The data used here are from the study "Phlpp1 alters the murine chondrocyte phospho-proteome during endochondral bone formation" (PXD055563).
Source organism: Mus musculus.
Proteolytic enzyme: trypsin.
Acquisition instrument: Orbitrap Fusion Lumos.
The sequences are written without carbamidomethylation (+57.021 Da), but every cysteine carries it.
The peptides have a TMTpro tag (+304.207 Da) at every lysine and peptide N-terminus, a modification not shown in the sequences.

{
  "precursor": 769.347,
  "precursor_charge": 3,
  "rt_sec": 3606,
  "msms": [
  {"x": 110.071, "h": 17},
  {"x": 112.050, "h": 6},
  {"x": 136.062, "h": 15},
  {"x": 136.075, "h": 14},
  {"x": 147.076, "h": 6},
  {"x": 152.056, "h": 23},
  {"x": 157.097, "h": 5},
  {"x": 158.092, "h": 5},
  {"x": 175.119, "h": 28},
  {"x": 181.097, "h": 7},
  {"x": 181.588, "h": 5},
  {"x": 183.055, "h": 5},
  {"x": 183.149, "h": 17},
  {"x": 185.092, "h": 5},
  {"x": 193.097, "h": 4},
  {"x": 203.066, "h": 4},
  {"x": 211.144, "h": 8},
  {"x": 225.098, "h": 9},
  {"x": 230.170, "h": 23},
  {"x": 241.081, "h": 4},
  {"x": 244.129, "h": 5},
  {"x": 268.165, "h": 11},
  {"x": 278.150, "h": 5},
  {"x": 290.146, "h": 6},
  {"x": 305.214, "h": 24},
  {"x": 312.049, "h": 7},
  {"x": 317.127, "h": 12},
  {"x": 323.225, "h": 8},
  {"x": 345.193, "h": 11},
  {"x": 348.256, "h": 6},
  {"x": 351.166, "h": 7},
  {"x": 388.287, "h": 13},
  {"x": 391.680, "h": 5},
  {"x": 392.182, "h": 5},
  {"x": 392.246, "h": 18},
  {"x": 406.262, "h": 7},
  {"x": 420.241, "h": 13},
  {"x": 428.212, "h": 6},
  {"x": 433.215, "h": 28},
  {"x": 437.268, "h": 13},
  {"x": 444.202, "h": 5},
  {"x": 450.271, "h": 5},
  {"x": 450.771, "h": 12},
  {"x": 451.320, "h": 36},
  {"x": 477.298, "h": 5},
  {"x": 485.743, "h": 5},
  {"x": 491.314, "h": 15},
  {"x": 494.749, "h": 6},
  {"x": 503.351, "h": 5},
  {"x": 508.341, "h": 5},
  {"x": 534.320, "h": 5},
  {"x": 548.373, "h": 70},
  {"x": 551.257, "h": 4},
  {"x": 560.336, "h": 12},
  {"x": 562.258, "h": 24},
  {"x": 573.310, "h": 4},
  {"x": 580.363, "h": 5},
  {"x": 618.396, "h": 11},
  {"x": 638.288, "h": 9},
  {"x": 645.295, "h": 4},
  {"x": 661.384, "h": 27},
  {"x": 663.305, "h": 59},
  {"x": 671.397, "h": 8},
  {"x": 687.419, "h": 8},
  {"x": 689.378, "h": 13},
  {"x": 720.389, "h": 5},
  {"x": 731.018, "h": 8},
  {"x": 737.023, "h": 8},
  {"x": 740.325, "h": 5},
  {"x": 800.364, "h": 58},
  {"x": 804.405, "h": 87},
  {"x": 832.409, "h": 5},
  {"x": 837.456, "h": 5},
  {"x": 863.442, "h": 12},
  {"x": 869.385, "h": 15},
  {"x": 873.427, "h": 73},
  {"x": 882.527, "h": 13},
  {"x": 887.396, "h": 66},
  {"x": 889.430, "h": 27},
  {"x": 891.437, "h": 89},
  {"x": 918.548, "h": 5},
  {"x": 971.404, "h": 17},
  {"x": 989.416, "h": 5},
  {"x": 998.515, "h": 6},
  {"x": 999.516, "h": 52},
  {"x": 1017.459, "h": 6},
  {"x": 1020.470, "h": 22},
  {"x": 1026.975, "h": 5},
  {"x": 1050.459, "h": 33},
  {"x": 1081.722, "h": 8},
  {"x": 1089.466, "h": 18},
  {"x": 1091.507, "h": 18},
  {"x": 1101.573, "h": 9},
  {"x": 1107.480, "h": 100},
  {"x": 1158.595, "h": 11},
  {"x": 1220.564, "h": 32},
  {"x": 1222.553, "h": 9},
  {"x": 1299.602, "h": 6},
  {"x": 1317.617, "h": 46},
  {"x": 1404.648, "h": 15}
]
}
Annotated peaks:
175.119 y1
433.215 y4
562.258 y5
663.305 y6
800.364 y7
887.396 y8
444.202 y8 2+
1050.459 y9
1107.480 y10
1220.564 y11
1317.617 y12
1404.648 y13
392.246 b1
491.314 b2
989.416 b6
158.092 y1-NH3
645.295 y6-H2O
391.680 y7-H2O 2+
869.385 y8-H2O
1089.466 y10-H2O
1299.602 y12-H2O
560.336 b3-H3PO4
689.378 b4-H3PO4
804.405 b5-H3PO4
891.437 b6-H3PO4
971.404 b6-H2O
1101.573 b8-H3PO4
1158.595 b9-H3PO4
157.097 internal SP-CO
183.149 internal PL-CO
185.092 internal SP
203.066 internal DS
211.144 internal PL
225.098 internal SH
268.165 internal PLG
110.071 immonium H
136.075 immonium Y
305.214 intact tag
Putative IDs:
#1 SVS[Phospho]EDSPLGYSHTEGNSR [very strong]
Modified residues: phosphorylation on S3
Calculated mass: 2305.0184 Da
Matched intensity: 56%
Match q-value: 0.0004
Protein match: Probable ubiquitin carboxyl-terminal hydrolase MINDY-4 (Mindy4, Q3UQI9)
Order taken from the database: S3-D5, G15-S17